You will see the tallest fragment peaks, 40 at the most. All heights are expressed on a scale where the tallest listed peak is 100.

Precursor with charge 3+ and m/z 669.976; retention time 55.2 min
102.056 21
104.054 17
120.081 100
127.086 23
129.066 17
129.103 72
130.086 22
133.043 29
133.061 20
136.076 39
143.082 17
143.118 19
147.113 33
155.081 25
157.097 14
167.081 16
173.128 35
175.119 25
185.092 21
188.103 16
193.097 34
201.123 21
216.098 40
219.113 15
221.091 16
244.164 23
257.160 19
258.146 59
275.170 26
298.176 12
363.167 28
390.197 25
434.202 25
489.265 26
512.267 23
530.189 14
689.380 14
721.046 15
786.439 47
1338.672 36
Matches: {"NTFAVGPMEDC[+57.0215]PSLVDQK": "99%"}
Mods: carbamidomethylation on C11
Chemical formula: C85H134N22O30S2
Share of listed intensity explained: 75%
Source protein: Aspartate--tRNA ligase (aspS, A0A0B7GXJ0)
Precursor neutral mass: 2006.906 Da
Residues the ladder does not order: N1-T2, V5-C11, S13-L14
Annotated peaks: [(147.113, "y1"), (275.170, "y2"), (390.197, "y3"), (489.265, "y4"), (689.380, "y6"), (786.439, "y7"), (216.098, "b2"), (363.167, "b3"), (434.202, "b4"), (129.103, "y1-H2O"), (130.086, "y1-NH3"), (257.160, "y2-H2O"), (258.146, "y2-NH3"), (188.103, "a2"), (127.086, "GP-CO internal"), (155.081, "GP internal"), (157.097, "VG internal"), (167.081, "PS-H2O internal"), (173.128, "SL-CO internal"), (185.092, "PS internal"), (201.123, "SL internal"), (219.113, "FA internal"), (298.176, "PSL internal"), (512.267, "PSLVD internal"), (102.056, "imm E"), (104.054, "imm M"), (120.081, "imm F"), (133.043, "imm C(cam)")]

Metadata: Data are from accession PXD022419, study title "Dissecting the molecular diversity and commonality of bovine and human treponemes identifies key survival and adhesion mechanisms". The sample: material: cell pellet. Enzymatic digestion was performed using trypsin. Mass spectrometer used: Q Exactive.